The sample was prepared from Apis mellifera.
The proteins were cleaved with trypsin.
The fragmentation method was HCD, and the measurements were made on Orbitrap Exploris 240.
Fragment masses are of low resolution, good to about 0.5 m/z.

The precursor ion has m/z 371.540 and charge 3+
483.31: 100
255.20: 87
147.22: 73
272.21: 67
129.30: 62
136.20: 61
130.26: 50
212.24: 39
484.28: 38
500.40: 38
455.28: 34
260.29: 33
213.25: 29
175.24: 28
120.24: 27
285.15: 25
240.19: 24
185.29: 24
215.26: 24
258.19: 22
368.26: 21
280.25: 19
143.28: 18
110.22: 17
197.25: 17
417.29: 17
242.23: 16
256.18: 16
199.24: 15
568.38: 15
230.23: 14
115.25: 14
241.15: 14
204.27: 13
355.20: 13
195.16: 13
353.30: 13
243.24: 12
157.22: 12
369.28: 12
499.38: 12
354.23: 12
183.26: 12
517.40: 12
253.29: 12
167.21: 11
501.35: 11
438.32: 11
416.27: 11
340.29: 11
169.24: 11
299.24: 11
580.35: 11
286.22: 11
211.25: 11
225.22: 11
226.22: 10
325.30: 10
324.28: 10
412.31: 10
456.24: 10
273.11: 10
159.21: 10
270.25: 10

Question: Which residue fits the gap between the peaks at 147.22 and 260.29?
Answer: The distance between the peaks is 113.07, which fits the residue mass of leucine or isoleucine (L/I), 113.08.

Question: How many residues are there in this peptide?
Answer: Residues: 9.

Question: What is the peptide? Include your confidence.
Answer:
1. DRPNIQELK 99%

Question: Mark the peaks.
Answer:
147.22,y1 +K
260.29,y2 +L
517.40,y4 +QE
272.21,b2 +DR
483.31,b4 +PN
242.23,b4^2+ or y2-H2O
484.28,b4 13C